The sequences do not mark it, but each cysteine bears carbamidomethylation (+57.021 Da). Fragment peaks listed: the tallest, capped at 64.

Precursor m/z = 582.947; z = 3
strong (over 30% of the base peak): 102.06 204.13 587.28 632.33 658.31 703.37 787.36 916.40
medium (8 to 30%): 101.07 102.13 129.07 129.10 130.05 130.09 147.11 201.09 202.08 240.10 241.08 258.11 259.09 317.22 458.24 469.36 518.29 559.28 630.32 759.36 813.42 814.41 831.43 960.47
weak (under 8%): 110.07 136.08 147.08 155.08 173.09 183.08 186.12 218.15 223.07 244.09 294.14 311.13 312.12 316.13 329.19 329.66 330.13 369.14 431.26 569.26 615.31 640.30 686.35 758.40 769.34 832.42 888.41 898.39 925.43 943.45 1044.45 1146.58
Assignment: RTAEEAEEQANSNLGK 0.99
PTMs: none | Elemental formula: C69H115N23O30 | Monoisotopic mass: 1745.8180 Da | Matched intensity: 89% | Bond coverage: 13 of 15 | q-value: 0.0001 | Order not fixed by the main ion series: R1-A3
Peak labels: 101.07 imm(Q); 102.06 imm(E); 129.10 y1-H2O; 130.09 y1-NH3; 147.11 y1; 155.08 int. TA-H2O; 173.09 int. TA; 183.08 int. AE-H2O; 186.12 y2-H2O; 201.09 int. AE; 202.08 int. NS; 204.13 y2; 240.10 int. EQ-H2O; 241.08 int. EE-H2O; 258.11 int. EQ; 259.09 int. EE; 294.14 b5++; 312.12 int. AEE-H2O; 316.13 int. NSN; 317.22 y3; 329.19 b3; 329.66 b6++; 330.13 int. AEE; 431.26 y4; 458.24 b4; 518.29 y5; 559.28 a5; 587.28 b5; 615.31 y6-NH3; 630.32 a6; 632.33 y6; 640.30 b6-H2O; 658.31 b6; 686.35 y7-NH3; 703.37 y7; 759.36 a7; 769.34 b7-H2O; 787.36 b7; 813.42 y8-H2O; 814.41 y8-NH3; 831.43 y8; 888.41 a8; 898.39 b8-H2O; 916.40 b8; 943.45 y9-NH3; 960.47 y9; 1044.45 b9

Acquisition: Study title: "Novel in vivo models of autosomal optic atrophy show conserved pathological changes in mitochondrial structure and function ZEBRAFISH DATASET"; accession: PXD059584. Species: Danio rerio. Experimental condition: material: larval heads. Digestion was done with trypsin. Which instrument? Q Exactive. Peaks come from MaxQuant's processed lists, in which most multiply charged fragments are given as 1+.